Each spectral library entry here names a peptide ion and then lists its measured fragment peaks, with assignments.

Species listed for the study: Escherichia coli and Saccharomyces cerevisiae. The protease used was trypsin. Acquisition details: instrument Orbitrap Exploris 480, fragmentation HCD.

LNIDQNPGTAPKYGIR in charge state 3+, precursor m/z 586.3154
mz 129.102 intens 5
mz 133.061 intens 7
mz 175.119 intens 11 "y1"
mz 183.113 intens 35
mz 188.103 intens 4
mz 198.087 intens 5
mz 200.139 intens 41 "a2"
mz 211.107 intens 27 "b2-NH3"
mz 216.099 intens 10 "internal DQ-CO"
mz 225.099 intens 5
mz 226.083 intens 6
mz 227.066 intens 5
mz 228.134 intens 100 "b2"
mz 238.118 intens 5 "internal PGT-H2O"
mz 243.109 intens 13 "internal QN"
mz 244.092 intens 22 "internal DQ"
mz 256.129 intens 6 "internal PGT"
mz 261.156 intens 6
mz 296.198 intens 15
mz 309.155 intens 5
mz 327.167 intens 7 "internal PGTA"
mz 330.139 intens 6
mz 341.108 intens 6
mz 343.160 intens 5 "internal NID"
mz 345.226 intens 11 "y3"
mz 357.177 intens 10 "internal IDQ"
mz 358.137 intens 12 "internal DQN"
mz 367.224 intens 7 "y6^2+"
mz 439.221 intens 6 "b4-NH3"
mz 444.257 intens 5 "y8-H2O^2+"
mz 471.219 intens 6 "internal NIDQ"
mz 508.286 intens 13 "y4"
mz 521.297 intens 10 "y10-H2O^2+"
mz 530.198 intens 4
mz 530.300 intens 90 "y10^2+"
mz 569.805 intens 4
mz 578.320 intens 7 "y11-H2O^2+"
mz 578.811 intens 10 "y11-NH3^2+"
mz 633.832 intens 6
mz 636.381 intens 6 "y5"
mz 642.342 intens 5 "y12-H2O^2+"
mz 642.842 intens 24 "y12-NH3^2+"
mz 651.350 intens 11 "y12^2+"
mz 691.343 intens 6
mz 699.859 intens 7 "y13-H2O^2+"
mz 700.356 intens 9 "y13-NH3^2+"
mz 708.866 intens 39 "y13^2+"
mz 730.450 intens 14
mz 733.436 intens 59 "y6"
mz 756.902 intens 4 "y14-NH3^2+"
mz 765.407 intens 19 "y14^2+"
mz 770.390 intens 4
mz 804.474 intens 24 "y7"
mz 806.468 intens 5
mz 813.923 intens 6 "y15-NH3^2+"
mz 814.422 intens 6 "y15-NH3^2+ isotope"
mz 822.433 intens 7 "y15^2+"
mz 822.935 intens 9 "y15^2+ isotope"
mz 905.505 intens 12
mz 906.521 intens 5
mz 962.537 intens 16 "y9"
mz 1059.594 intens 96 "y10"
mz 1156.586 intens 4
mz 1173.639 intens 12 "y11"
Est. probability: 99%

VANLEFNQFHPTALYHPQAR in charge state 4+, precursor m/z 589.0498
mz 120.081 intens 88 "immonium F"
mz 129.103 intens 40
mz 130.087 intens 19
mz 133.061 intens 27
mz 136.075 intens 62 "immonium Y"
mz 141.066 intens 25
mz 143.118 intens 89 "a2"
mz 147.113 intens 38
mz 159.092 intens 23
mz 169.061 intens 31
mz 171.113 intens 79 "b2"
mz 175.120 intens 34 "y1"
mz 186.087 intens 80 "internal AN"
mz 199.180 intens 24
mz 200.138 intens 68 "internal NL-CO"
mz 201.087 intens 18
mz 201.123 intens 23
mz 210.026 intens 29
mz 215.140 intens 30 "internal LE-CO"
mz 226.119 intens 18 "internal PQ"
mz 227.176 intens 16
mz 228.134 intens 37 "internal NL"
mz 229.118 intens 19
mz 236.139 intens 18 "y4^2+"
mz 243.135 intens 26 "internal LE"
mz 249.123 intens 29
mz 260.197 intens 24
mz 285.157 intens 32 "b3"
mz 298.105 intens 20
mz 357.182 intens 21 "y3-NH3"
mz 357.252 intens 63
mz 383.194 intens 19
mz 402.731 intens 22
mz 471.266 intens 100 "y4"
mz 472.277 intens 20
mz 476.270 intens 24
mz 554.304 intens 23
mz 571.340 intens 20
mz 577.309 intens 64 "y10^2+"
mz 596.305 intens 24
mz 602.331 intens 16
mz 605.311 intens 28
mz 608.329 intens 38 "y5"
mz 609.979 intens 37
mz 645.846 intens 35 "y11^2+"
mz 646.654 intens 17
mz 653.329 intens 16
mz 667.395 intens 32
mz 670.823 intens 90
mz 690.365 intens 29
mz 695.347 intens 17
mz 727.371 intens 54
mz 771.389 intens 18 "y6"
mz 788.394 intens 31 "b7"
mz 791.894 intens 38 "b14^2+"
mz 804.458 intens 26
mz 840.434 intens 41 "y14^2+"
mz 901.473 intens 24
mz 913.954 intens 52 "y15^2+"
mz 914.476 intens 34
mz 978.488 intens 40 "y16^2+"
mz 1035.531 intens 16
mz 1076.596 intens 19
mz 1153.601 intens 84 "y10"
Est. probability: 99%

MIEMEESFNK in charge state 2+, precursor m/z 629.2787
mz 120.081 intens 5 "immonium F"
mz 129.102 intens 9 "y1-H2O"
mz 130.086 intens 2 "y1-NH3"
mz 143.118 intens 2
mz 147.113 intens 3 "y1"
mz 159.113 intens 2
mz 167.082 intens 3
mz 169.135 intens 1
mz 172.115 intens 26
mz 215.085 intens 1
mz 215.139 intens 3 "internal IE-CO"
mz 217.137 intens 100 "a2"
mz 219.135 intens 2
mz 226.119 intens 4
mz 233.095 intens 2 "internal EM-CO"
mz 241.082 intens 2 "internal EE-H2O"
mz 243.080 intens 3 "internal EM-H2O"
mz 243.135 intens 4 "internal IE"
mz 244.130 intens 3 "y2-NH3"
mz 245.131 intens 18 "b2"
mz 259.092 intens 2 "internal EE"
mz 261.091 intens 4 "internal EM"
mz 261.156 intens 11 "y2"
mz 262.119 intens 1 "internal FN"
mz 262.155 intens 1
mz 310.104 intens 1
mz 328.114 intens 2
mz 346.130 intens 2
mz 372.123 intens 3 "internal EME-H2O"
mz 374.175 intens 7 "b3"
mz 390.133 intens 3 "internal EME"
mz 391.196 intens 2 "y3-NH3"
mz 408.224 intens 7 "y3"
mz 457.169 intens 1
mz 459.152 intens 1
mz 477.170 intens 2
mz 495.255 intens 11 "y4"
mz 501.162 intens 1
mz 519.180 intens 2
mz 568.751 intens 1
mz 588.197 intens 2
mz 606.203 intens 1
mz 624.302 intens 8 "y5"
mz 735.328 intens 2 "y6-H2O"
mz 753.341 intens 9 "y6"
mz 867.340 intens 1
mz 884.384 intens 13 "y7"
mz 995.410 intens 7 "y8-H2O"
mz 1013.424 intens 32 "y8"
mz 1126.505 intens 5 "y9"
Est. probability: 99%

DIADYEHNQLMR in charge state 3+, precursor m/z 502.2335
mz 120.081 intens 6
mz 136.076 intens 22 "immonium Y"
mz 141.066 intens 3
mz 141.102 intens 6
mz 155.118 intens 2
mz 156.102 intens 7
mz 158.092 intens 2 "y1-NH3"
mz 159.077 intens 2 "internal AD-CO"
mz 175.119 intens 10 "y1"
mz 183.113 intens 8
mz 184.097 intens 2
mz 187.072 intens 3 "internal AD"
mz 200.139 intens 14
mz 201.123 intens 100 "a2"
mz 217.135 intens 2
mz 228.135 intens 3
mz 229.118 intens 10 "b2"
mz 251.103 intens 5
mz 253.094 intens 4
mz 265.120 intens 2 "internal YE-CO"
mz 276.166 intens 2
mz 293.113 intens 2 "internal YE"
mz 306.157 intens 6 "y2"
mz 350.134 intens 2 "internal ADY"
mz 377.215 intens 6
mz 399.706 intens 14 "y6^2+"
mz 419.245 intens 3 "y3"
mz 439.192 intens 2
mz 451.198 intens 1
mz 455.227 intens 2 "y7-H2O^2+"
mz 455.722 intens 2
mz 464.226 intens 3 "y7^2+"
mz 524.283 intens 11
mz 528.739 intens 2
mz 537.248 intens 2 "y8-NH3^2+"
mz 544.776 intens 6
mz 545.760 intens 10 "y8^2+"
mz 547.304 intens 4 "y4"
mz 588.243 intens 3
mz 594.261 intens 1
mz 603.274 intens 8 "y9^2+"
mz 608.282 intens 2
mz 616.240 intens 2
mz 629.789 intens 3 "y10-H2O^2+"
mz 630.282 intens 4 "y10-NH3^2+"
mz 637.368 intens 4
mz 638.789 intens 18 "y10^2+"
mz 644.308 intens 2
mz 661.346 intens 20 "y5"
mz 703.311 intens 2
mz 720.335 intens 1
mz 765.430 intens 2
mz 798.404 intens 21 "y6"
mz 800.404 intens 2
mz 802.283 intens 3
mz 836.463 intens 4
mz 858.349 intens 2
mz 865.424 intens 2
mz 927.449 intens 9 "y7"
mz 951.500 intens 3
mz 952.494 intens 4
mz 971.419 intens 2
mz 1088.543 intens 1
mz 1090.508 intens 3 "y8"
Est. probability: 99%

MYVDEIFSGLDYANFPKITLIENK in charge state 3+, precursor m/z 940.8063
mz 120.081 intens 13 "immonium F"
mz 129.102 intens 24 "y1-H2O"
mz 136.076 intens 25 "immonium Y"
mz 147.113 intens 15 "y1"
mz 159.091 intens 55
mz 222.094 intens 12
mz 245.078 intens 17
mz 249.122 intens 13
mz 261.157 intens 16 "y2"
mz 267.115 intens 100 "a2"
mz 295.112 intens 58 "b2"
mz 344.146 intens 20 "internal VDE"
mz 358.159 intens 12 "internal DEI"
mz 372.191 intens 13 "y3-H2O"
mz 378.166 intens 13 "internal YVD"
mz 381.179 intens 27
mz 390.196 intens 22 "y3"
mz 394.172 intens 15 "b3"
mz 503.287 intens 13 "y4"
mz 507.216 intens 15
mz 520.238 intens 12
mz 525.231 intens 23
mz 569.280 intens 14
mz 589.751 intens 37
mz 626.310 intens 22
mz 646.295 intens 20
mz 717.417 intens 11 "y6"
mz 767.353 intens 14
mz 774.857 intens 21
mz 775.943 intens 13 "y13^2+"
mz 780.389 intens 12
mz 810.393 intens 12
mz 821.361 intens 29
mz 866.420 intens 17
mz 878.431 intens 16
mz 880.413 intens 16
mz 901.430 intens 42
mz 918.999 intens 13
mz 959.587 intens 20
mz 962.523 intens 19
mz 963.010 intens 13
mz 1014.520 intens 35
mz 1015.505 intens 26
mz 1035.545 intens 33 "y18^2+"
mz 1046.601 intens 42
mz 1055.636 intens 36 "y9"
mz 1113.584 intens 28
mz 1178.500 intens 34
mz 1202.683 intens 15
mz 1210.757 intens 12
mz 1226.651 intens 16
mz 1239.590 intens 14
mz 1242.645 intens 30
mz 1275.718 intens 17
mz 1291.569 intens 47
mz 1292.598 intens 16
mz 1316.760 intens 16 "y11"
mz 1355.709 intens 16
mz 1387.768 intens 13 "y12"
mz 1499.756 intens 16
mz 1500.762 intens 23
mz 1548.663 intens 13
mz 1581.792 intens 23
mz 1666.911 intens 14
Est. probability: 99%